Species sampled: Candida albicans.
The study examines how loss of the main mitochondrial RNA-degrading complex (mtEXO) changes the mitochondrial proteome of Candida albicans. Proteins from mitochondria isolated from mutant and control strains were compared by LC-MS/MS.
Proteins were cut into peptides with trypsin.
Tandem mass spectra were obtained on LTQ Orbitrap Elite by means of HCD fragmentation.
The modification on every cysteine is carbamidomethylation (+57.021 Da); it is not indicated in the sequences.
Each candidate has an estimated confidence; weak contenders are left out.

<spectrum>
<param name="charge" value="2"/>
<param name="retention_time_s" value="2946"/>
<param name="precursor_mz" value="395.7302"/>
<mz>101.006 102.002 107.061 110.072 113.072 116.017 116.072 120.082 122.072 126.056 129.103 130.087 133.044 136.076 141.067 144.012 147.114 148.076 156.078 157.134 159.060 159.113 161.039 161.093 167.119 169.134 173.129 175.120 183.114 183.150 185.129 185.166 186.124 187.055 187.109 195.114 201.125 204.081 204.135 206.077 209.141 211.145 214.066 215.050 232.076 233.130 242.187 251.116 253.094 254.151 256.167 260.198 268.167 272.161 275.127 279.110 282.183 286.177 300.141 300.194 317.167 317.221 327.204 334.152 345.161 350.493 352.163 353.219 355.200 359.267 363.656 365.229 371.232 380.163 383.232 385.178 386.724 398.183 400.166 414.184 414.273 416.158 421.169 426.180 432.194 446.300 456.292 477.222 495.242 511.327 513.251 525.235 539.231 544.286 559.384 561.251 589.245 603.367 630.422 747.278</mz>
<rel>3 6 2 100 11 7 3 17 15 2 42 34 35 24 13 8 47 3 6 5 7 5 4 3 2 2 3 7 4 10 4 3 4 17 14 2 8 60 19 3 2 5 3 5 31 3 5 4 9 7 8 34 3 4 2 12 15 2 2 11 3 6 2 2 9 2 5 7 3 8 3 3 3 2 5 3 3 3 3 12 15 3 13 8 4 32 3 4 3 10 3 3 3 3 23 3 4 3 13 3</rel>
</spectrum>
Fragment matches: [(147.11, "y1 +K"), (260.20, "y2 +L"), (359.27, "y3 +V"), (446.30, "y4 +S"), (559.38, "y5 +I"), (630.42, "y6 +A"), (232.08, "b2 +CA"), (345.16, "b3 +I"), (432.19, "b4 +S"), (129.10, "y1-H2O"), (130.09, "y1-NH3"), (242.19, "y2-H2O"), (214.07, "b2-H2O"), (414.18, "b4-H2O"), (513.25, "b5-H2O"), (133.04, "a1"), (204.08, "a2"), (317.17, "a3"), (386.72, "parent-H2O++"), (254.15, "int AIS-H2O"), (272.16, "int AIS"), (282.18, "int ISV-H2O"), (300.19, "int ISV"), (371.23, "int AISV")]
Leading candidate: CAISVLK
Est. probability: 99%
Mass error: +5.0 ppm; Bonds covered: 6 of 6; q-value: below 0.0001; Source protein: NADH-ubiquinone oxidoreductase (CAALFM_CR02620CA, Q5A222); Position in protein: 81-87; Protein's organism: Candida albicans; Stretches of unproven order: none